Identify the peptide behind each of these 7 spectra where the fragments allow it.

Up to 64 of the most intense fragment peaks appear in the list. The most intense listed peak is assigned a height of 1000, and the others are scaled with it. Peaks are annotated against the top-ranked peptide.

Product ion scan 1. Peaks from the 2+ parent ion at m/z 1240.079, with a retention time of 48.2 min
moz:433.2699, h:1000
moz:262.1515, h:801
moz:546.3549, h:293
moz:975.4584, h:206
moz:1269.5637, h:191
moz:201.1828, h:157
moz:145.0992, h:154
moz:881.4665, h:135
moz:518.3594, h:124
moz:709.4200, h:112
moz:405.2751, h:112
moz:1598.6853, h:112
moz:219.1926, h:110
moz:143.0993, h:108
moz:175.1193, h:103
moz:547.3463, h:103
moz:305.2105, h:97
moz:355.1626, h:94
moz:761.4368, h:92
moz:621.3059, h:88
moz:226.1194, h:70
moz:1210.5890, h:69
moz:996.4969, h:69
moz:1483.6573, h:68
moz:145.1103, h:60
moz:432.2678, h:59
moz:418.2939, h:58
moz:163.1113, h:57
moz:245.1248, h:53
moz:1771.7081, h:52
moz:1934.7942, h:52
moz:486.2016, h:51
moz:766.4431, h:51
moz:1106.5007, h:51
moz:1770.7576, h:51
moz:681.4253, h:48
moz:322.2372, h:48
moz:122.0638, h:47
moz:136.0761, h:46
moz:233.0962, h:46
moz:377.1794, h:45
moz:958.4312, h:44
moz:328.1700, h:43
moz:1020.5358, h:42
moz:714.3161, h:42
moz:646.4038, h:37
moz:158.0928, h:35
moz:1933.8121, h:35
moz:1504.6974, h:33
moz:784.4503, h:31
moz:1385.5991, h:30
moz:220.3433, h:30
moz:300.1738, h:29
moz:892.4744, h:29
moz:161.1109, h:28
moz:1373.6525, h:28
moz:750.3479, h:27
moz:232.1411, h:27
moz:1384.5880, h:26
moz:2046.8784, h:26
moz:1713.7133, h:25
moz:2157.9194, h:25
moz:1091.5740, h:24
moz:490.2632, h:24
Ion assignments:
| m/z | ion |
|---|---|
| 175.1193 | y1 +R |
| 262.1515 | y2 +S |
| 377.1794 | y3 +D |
| 490.2632 | y4 +L |
| 621.3059 | y5 +M |
| 750.3479 | y6 +E |
| 975.4584 | y8 +PQ |
| 1106.5007 | y9 +M |
| 1269.5637 | y10 +Y |
| 1384.5880 | y11 +D |
| 1483.6573 | y12 +V |
| 1598.6853 | y13 +D |
| 1713.7133 | y14 +N[+0.9840] |
| 1933.8121 | y16 +YG |
| 2046.8784 | y17 +I |
| 433.2699 | b1 +[+304.2054]-Q |
| 546.3549 | b2 +I |
| 709.4200 | b3 +Y |
| 766.4431 | b4 +G |
| 881.4665 | b5 +N[+0.9840] |
| 996.4969 | b6 +D |
| 1210.5890 | b8 +VD |
| 1373.6525 | b9 +Y |
| 1504.6974 | b10 +M |
| 158.0928 | y1-17 |
| 245.1248 | y2-17 |
| 958.4312 | y8-17 |
| 405.2751 | a1 |
| 518.3594 | a2 |
| 681.4253 | a3 |
| 226.1194 | internal PQ |
| 355.1626 | internal PQE |
| 486.2016 | internal MPQE |
| 714.3161 | internal PQEMLD |
| 136.0761 | imm. Y |
| 305.2105 | tag ion |
| 1385.5991 | y11 13C |
Rank 1: [+304.2054]-QIYGN[+0.9840]DVDYMPQEMLDSR
ID confidence: near certain, 99%
Calculated mass: 2478.1350 Da; Cleavages seen: 16 of 17; Observed mass: 2478.143 Da

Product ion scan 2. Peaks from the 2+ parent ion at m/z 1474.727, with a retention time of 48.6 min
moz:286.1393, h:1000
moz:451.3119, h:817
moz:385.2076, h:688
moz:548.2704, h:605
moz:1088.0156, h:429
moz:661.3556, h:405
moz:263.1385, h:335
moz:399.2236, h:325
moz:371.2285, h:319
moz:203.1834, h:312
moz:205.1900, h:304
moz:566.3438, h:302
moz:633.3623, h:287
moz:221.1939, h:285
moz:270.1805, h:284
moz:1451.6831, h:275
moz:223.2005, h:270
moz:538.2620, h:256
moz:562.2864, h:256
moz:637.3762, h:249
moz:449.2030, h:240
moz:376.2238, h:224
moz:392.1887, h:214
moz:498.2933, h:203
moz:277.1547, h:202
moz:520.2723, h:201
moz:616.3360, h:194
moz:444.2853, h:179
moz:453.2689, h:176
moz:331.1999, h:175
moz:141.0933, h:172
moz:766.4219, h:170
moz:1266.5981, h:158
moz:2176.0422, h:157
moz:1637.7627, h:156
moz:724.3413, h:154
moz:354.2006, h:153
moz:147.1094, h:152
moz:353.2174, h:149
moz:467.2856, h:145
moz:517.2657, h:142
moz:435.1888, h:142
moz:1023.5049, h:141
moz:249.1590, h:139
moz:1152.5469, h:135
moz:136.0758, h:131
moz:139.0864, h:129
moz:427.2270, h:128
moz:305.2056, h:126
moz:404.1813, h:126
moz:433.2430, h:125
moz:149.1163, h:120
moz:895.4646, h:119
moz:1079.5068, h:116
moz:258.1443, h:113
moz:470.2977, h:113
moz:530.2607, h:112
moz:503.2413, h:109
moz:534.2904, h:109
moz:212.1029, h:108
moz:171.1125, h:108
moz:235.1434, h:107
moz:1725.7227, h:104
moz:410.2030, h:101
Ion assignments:
| m/z | ion |
|---|---|
| 451.3119 | y1 +K[+304.2054] |
| 566.3438 | y2 +D |
| 637.3762 | y3 +A |
| 766.4219 | y4 +E |
| 895.4646 | y5 +E |
| 1152.5469 | y7 +EQ |
| 1266.5981 | y8 +N |
| 1451.6831 | y10 +GQ |
| 1637.7627 | y11 +W |
| 1088.0156 | y17^2+ |
| 286.1393 | b3 +IDG |
| 399.2236 | b4 +I |
| 498.2933 | b5 +V |
| 661.3556 | b6 +Y |
| 1079.5068 | y17-17^2+ |
| 258.1443 | a3 |
| 371.2285 | a4 |
| 470.2977 | a5 |
| 633.3623 | a6 |
| 212.1029 | internal PGG |
| 270.1805 | internal GIV |
| 376.2238 | internal IVY |
| 385.2076 | internal DGIV |
| 410.2030 | internal PGGPT |
| 433.2430 | internal GIVY |
| 538.2620 | internal PGGPTQ |
| 136.0758 | imm. Y |
Rank 1: IDGIVYLPGGPTQWGQNEQEEADK[+304.2054]
ID confidence: near certain, 99%
Calculated mass: 2947.4506 Da; Cleavages seen: 14 of 23; Observed mass: 2947.439 Da

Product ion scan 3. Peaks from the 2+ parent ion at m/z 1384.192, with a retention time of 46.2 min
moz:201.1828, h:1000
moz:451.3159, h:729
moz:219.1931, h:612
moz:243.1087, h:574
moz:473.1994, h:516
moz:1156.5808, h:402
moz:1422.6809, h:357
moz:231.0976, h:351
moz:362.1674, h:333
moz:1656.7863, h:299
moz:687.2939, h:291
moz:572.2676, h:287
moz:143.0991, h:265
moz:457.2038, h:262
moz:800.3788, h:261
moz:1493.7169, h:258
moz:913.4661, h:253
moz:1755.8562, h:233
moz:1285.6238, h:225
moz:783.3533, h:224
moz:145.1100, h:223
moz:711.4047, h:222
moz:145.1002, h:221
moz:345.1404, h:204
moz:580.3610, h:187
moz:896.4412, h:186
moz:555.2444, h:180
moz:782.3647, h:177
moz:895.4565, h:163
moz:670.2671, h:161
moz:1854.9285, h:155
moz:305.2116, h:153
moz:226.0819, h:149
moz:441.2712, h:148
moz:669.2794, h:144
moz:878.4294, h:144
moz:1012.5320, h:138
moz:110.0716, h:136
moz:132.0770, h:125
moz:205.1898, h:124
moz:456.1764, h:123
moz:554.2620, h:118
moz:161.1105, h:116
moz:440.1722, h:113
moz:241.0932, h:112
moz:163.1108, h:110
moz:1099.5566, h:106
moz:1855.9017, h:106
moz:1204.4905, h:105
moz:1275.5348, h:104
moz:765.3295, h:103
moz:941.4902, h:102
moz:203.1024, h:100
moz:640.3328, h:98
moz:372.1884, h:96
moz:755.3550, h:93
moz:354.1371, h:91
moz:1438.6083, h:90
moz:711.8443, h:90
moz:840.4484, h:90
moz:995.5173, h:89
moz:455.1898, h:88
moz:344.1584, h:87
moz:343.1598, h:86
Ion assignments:
| m/z | ion |
|---|---|
| 451.3159 | y1 +K[+304.2054] |
| 580.3610 | y2 +E |
| 711.4047 | y3 +M |
| 840.4484 | y4 +E |
| 941.4902 | y5 +T |
| 1099.5566 | y7 +GT |
| 1156.5808 | y8 +G |
| 1285.6238 | y9 +E |
| 1422.6809 | y10 +H |
| 1493.7169 | y11 +A |
| 1656.7863 | y12 +Y |
| 1755.8562 | y13 +V |
| 878.4294 | y13^2+ |
| 1854.9285 | y14 +V |
| 231.0976 | b2 +TE |
| 345.1404 | b3 +N |
| 473.1994 | b4 +Q |
| 572.2676 | b5 +V |
| 687.2939 | b6 +D |
| 800.3788 | b7 +L |
| 913.4661 | b8 +L |
| 1012.5320 | b9 +V |
| 455.1898 | b4-18 |
| 456.1764 | b4-17 |
| 554.2620 | b5-18 |
| 555.2444 | b5-17 |
| 669.2794 | b6-18 |
| 670.2671 | b6-17 |
| 782.3647 | b7-18 |
| 783.3533 | b7-17 |
| 895.4565 | b8-18 |
| 896.4412 | b8-17 |
| 203.1024 | a2 |
| 243.1087 | internal NQ |
| 343.1598 | internal QVD |
| 441.2712 | internal VDLL |
| 457.2038 | internal NQVD |
| 110.0716 | imm. H |
| 305.2116 | tag ion |
Rank 1: TENQVDLLVVYAHEGGTTEMEK[+304.2054]
ID confidence: near certain, 99%
Calculated mass: 2766.3689 Da; Cleavages seen: 19 of 21; Observed mass: 2766.369 Da

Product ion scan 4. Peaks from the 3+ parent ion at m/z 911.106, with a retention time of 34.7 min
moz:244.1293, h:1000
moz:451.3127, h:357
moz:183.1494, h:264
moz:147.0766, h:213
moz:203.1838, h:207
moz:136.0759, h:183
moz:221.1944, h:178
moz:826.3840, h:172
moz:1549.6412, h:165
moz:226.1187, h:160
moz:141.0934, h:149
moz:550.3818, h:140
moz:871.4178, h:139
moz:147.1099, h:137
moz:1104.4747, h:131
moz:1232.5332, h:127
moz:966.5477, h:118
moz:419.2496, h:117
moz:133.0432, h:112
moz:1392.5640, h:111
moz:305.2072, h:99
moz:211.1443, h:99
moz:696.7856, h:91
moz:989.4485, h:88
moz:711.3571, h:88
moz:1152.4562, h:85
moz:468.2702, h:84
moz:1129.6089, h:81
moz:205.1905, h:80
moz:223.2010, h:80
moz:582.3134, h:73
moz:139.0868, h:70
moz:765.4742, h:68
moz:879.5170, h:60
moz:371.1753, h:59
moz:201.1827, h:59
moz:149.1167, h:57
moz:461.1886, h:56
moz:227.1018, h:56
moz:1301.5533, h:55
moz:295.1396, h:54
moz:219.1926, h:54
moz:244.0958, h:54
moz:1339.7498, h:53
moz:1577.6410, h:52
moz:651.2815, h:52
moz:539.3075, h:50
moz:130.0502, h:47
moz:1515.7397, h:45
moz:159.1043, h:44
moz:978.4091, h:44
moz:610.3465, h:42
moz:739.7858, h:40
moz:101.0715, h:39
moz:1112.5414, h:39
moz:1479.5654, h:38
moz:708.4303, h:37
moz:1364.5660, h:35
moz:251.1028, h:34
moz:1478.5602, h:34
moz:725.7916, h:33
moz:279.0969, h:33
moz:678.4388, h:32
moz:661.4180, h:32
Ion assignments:
| m/z | ion |
|---|---|
| 451.3127 | y1 +K[+304.2054] |
| 550.3818 | y2 +V |
| 678.4388 | y3 +Q |
| 765.4742 | y4 +S |
| 879.5170 | y5 +N |
| 966.5477 | y6 +S |
| 1129.6089 | y7 +Y |
| 1339.7498 | y9 +PI |
| 419.2496 | b1 +[+304.2054]-N |
| 582.3134 | b2 +Y |
| 711.3571 | b3 +E |
| 826.3840 | b4 +D |
| 989.4485 | b5 +Y |
| 1104.4747 | b6 +D |
| 1232.5332 | b7 +Q |
| 1392.5640 | b8 +C[+57.0215] |
| 661.4180 | y3-17 |
| 1364.5660 | a8 |
| 371.1753 | internal C[+57.0215]PI |
| 101.0715 | imm. Q |
| 133.0432 | imm. C(cam) |
| 136.0759 | imm. Y |
Rank 1: [+304.2054]-NYEDYDQC[+57.0215]PIYSNSQVK[+304.2054]
ID confidence: near certain, 99%
Calculated mass: 2730.3057 Da; Cleavages seen: 15 of 16; Observed mass: 2730.296 Da

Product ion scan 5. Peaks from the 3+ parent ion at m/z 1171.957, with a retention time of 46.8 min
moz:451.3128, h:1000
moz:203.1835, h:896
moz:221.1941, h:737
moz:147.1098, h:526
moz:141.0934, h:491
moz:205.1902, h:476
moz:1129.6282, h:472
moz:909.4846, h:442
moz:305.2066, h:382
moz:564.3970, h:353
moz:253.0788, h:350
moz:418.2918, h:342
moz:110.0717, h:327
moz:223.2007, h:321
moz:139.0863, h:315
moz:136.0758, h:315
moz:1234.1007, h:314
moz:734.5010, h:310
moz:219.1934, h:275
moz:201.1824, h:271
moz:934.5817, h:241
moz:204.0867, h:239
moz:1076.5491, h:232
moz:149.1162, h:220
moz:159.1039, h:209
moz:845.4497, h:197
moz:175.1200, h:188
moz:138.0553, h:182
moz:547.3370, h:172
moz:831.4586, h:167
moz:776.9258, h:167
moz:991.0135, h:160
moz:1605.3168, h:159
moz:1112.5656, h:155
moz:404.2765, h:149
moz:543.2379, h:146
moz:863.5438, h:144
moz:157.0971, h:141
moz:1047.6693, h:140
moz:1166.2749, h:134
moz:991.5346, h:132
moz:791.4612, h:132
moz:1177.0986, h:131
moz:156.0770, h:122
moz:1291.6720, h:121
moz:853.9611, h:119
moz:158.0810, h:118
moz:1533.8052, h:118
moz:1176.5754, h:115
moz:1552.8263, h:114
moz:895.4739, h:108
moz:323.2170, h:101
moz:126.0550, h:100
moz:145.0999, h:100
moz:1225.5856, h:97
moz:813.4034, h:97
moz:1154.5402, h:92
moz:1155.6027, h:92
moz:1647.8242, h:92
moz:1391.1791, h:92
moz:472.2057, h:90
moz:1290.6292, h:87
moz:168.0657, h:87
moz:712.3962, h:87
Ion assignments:
| m/z | ion |
|---|---|
| 451.3128 | y1 +K[+304.2054] |
| 564.3970 | y2 +I |
| 734.5010 | y4 +GI |
| 863.5438 | y5 +E |
| 934.5817 | y6 +A |
| 1047.6693 | y7 +I |
| 1533.8052 | y12 |
| 418.2918 | b1 +[+304.2054]-I |
| 547.3370 | b2 +E |
| 712.3962 | b6^2+ |
| 1552.8263 | b7 +E |
| 776.9258 | b7^2+ |
| 845.4497 | b8^2+ +H |
| 909.4846 | b9^2+ +Q |
| 991.0135 | b10^2+ +Y |
| 1076.5491 | b12^2+ +GN |
| 1176.5754 | b14^2+ +AE |
| 1234.1007 | b15^2+ +D |
| 1290.6292 | b16^2+ +I |
| 1225.5856 | b15-17^2+ |
| 1166.2749 | p-17^3+ |
| 110.0717 | imm. H |
| 136.0758 | imm. Y |
Rank 1: [+304.2054]-IEK[+304.2054]WEEEHQYGNAEDIAEGIIK[+304.2054]
ID confidence: near certain, 99%
Calculated mass: 3512.8555 Da; Cleavages seen: 15 of 21; Observed mass: 3512.849 Da

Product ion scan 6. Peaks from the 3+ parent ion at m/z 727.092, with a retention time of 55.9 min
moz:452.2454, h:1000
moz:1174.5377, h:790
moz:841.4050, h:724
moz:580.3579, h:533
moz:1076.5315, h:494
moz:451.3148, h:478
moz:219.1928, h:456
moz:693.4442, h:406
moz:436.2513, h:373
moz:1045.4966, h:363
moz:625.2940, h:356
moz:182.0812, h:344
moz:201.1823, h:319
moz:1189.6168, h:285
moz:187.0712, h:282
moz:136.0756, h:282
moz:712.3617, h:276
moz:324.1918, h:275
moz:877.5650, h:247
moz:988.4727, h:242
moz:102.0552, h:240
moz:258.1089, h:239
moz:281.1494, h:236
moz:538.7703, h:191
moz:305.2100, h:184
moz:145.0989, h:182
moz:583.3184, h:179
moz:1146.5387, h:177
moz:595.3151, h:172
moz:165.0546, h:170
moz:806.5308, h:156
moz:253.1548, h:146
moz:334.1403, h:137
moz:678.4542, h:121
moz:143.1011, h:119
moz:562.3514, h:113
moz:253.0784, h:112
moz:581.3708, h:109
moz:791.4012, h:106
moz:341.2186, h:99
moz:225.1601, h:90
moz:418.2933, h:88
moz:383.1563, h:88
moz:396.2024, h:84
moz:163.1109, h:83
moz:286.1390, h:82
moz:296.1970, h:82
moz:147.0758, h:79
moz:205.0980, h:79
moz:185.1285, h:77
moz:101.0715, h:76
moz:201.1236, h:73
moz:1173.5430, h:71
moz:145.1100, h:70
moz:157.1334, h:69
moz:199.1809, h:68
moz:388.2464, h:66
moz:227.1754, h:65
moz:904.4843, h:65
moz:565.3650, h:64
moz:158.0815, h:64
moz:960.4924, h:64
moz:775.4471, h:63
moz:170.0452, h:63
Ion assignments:
| m/z | ion |
|---|---|
| 451.3148 | y1 +K[+304.2054] |
| 580.3579 | y2 +E |
| 693.4442 | y3 +I |
| 806.5308 | y4 +L |
| 877.5650 | y5 +A |
| 452.2454 | b1 +[+304.2054]-M[+15.9949] |
| 791.4012 | b4 +PQN |
| 904.4843 | b5 +L |
| 1076.5315 | b7 +GN[+0.9840] |
| 1189.6168 | b8 +L |
| 562.3514 | y2-18 |
| 286.1390 | internal LGN[+0.9840] |
| 625.2940 | internal PQNLGN[+0.9840] |
| 101.0715 | imm. Q |
| 102.0552 | imm. E |
| 305.2100 | tag ion |
Rank 1: [+304.2054]-M[+15.9949]PQNLGN[+0.9840]LIALIEK[+304.2054]
ID confidence: likely, 80%
Other possibilities: [+304.2054]-MP[+15.9949]QNLGN[+0.9840]LIALIEK[+304.2054] (long shot, 20%)
Localization is not certain.
Observed mass: 2178.254 Da

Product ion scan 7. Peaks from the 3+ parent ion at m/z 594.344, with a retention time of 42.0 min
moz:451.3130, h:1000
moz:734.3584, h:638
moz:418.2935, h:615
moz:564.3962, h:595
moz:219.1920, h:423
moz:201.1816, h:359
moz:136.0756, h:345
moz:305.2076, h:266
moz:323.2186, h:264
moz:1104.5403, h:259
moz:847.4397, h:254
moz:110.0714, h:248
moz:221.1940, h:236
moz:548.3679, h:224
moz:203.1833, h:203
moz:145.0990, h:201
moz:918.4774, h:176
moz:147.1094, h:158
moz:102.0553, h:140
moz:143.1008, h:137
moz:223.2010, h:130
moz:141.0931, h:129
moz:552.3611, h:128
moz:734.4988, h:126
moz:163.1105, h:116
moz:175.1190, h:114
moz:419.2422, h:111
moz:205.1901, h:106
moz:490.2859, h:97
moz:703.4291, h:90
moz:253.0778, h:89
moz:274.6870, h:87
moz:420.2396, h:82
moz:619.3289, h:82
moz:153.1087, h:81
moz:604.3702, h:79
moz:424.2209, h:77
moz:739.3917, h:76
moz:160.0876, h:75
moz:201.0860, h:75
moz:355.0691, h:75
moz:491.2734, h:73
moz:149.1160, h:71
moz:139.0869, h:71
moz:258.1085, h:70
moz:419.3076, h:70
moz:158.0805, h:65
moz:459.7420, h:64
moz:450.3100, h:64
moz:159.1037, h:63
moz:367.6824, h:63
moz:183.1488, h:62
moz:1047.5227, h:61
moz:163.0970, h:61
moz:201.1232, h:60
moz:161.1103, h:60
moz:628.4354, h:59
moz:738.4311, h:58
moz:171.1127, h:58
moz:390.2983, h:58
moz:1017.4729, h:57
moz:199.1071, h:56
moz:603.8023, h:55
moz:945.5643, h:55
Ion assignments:
| m/z | ion |
|---|---|
| 451.3130 | y1 +K[+304.2054] |
| 564.3962 | y2 +I |
| 734.4988 | y4 +GI |
| 490.2859 | b2 +[+304.2054]-NA |
| 619.3289 | b3 +E |
| 734.3584 | b4 +D |
| 847.4397 | b5 +I |
| 918.4774 | b6 +A |
| 1047.5227 | b7 +E |
| 1104.5403 | b8 +G |
| 258.1085 | internal AEG |
| 102.0553 | imm. E |
| 305.2076 | tag ion |
Rank 1: [+304.2054]-NAEDIAEGIIK[+304.2054]
ID confidence: near certain, 99%
Calculated mass: 1780.0192 Da; Cleavages seen: 9 of 10; Observed mass: 1780.010 Da

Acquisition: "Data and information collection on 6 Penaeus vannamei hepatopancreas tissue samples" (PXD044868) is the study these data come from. Organism(s): Penaeus vannamei. Sample conditions: material: hepatopancreas; treatment: white spot syndrome virus infection; time: 12 h post infection. Digest: trypsin. Instrument = Q Exactive HF.